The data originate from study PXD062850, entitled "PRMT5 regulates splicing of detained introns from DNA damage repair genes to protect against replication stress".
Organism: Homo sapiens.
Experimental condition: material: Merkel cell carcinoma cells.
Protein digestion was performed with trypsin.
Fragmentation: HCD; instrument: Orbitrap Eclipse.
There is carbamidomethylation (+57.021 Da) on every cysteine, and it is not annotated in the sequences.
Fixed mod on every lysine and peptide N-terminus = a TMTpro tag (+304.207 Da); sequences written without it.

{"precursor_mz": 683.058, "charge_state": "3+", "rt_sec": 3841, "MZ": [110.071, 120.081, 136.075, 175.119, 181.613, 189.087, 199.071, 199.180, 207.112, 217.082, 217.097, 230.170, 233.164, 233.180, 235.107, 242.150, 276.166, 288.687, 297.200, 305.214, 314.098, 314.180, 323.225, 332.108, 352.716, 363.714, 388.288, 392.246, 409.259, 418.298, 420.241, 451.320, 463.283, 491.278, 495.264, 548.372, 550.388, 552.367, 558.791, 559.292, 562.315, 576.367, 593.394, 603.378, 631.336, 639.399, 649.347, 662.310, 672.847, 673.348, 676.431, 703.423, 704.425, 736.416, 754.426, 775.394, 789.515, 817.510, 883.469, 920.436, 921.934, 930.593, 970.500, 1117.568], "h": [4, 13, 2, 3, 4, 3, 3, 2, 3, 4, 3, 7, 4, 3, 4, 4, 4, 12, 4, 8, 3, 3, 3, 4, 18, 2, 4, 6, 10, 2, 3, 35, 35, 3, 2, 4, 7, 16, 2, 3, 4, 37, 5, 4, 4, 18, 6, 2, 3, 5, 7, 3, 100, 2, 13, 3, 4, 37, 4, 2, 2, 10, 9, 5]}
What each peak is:
| m/z | ion |
|---|---|
| 451.320 | y1 +K |
| 552.367 | y2 +T |
| 639.399 | y3 +S |
| 754.426 | y4 +D |
| 883.469 | y5 +E |
| 970.500 | y6 +S |
| 1117.568 | y7 +F |
| 559.292 | y7^2 |
| 392.246 | b1 +S |
| 463.283 | b2 +A |
| 576.367 | b3 +L |
| 704.425 | b4 +Q |
| 817.510 | b5 +I |
| 930.593 | b6 +L |
| 736.416 | y4-18 |
| 548.372 | a3 |
| 676.431 | a4 |
| 789.515 | a5 |
| 189.087 | ST internal |
| 199.071 | SE-18 internal |
| 207.112 | FS-28 internal |
| 217.082 | SE internal |
| 217.097 | FS-18 internal |
| 235.107 | FS internal |
| 242.150 | LQ internal |
| 314.098 | SED-18 internal |
| 332.108 | SED internal |
| 120.081 | F immonium |
| 305.214 | cleaved tag |
Call: SALQILFSEDSTK
Posterior probability: 99%
Also possible: -
Modified residues: only the fixed ones
Calculated monoisotopic mass: 2046.1494 Da
Cleavages seen: 12 of 12
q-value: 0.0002
Protein match: U3 small nucleolar RNA-associated protein 4 homolog (UTP4, Q969X6)
Neutral mass: 2046.152 Da